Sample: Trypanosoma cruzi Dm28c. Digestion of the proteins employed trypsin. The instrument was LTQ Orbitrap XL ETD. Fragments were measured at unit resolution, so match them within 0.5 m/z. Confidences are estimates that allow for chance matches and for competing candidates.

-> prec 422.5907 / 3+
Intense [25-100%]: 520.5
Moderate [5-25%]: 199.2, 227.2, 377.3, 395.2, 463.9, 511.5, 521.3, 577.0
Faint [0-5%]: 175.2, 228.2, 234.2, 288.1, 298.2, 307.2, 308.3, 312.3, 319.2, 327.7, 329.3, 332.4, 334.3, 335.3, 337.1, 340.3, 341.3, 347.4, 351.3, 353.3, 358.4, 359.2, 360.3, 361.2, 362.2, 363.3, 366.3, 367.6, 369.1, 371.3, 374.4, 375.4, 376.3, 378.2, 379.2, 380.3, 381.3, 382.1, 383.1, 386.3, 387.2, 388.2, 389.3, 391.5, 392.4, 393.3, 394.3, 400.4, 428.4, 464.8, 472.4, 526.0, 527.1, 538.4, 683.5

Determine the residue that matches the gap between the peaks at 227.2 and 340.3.
Delta = 113.1; match: leucine or isoleucine (L/I) (residue mass 113.1).

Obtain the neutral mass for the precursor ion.
1264.750 Da, which is the difference m/z − 1.00728 multiplied by 3.

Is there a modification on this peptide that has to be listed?
The answer is no.

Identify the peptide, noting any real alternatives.
LLLATLEHTVR [near certain]

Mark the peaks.
199.2 -> a2, 227.2 -> b2, 340.3 -> b3, 375.4 -> y3, 393.3 -> b4-H2O, 428.4 -> y7++, 463.9 -> y8++, 520.5 -> y9++, 577.0 -> y10++

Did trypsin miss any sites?
No.

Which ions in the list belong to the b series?
b2 and b3.

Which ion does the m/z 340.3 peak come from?
Ion b3 is the peak at m/z 340.3: the first 3 residues (LLL), charge 1+.

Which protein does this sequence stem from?
Elongation initiation factor 2 alpha subunit (TCDM_00323, V5BSN3), residues 290 to 300.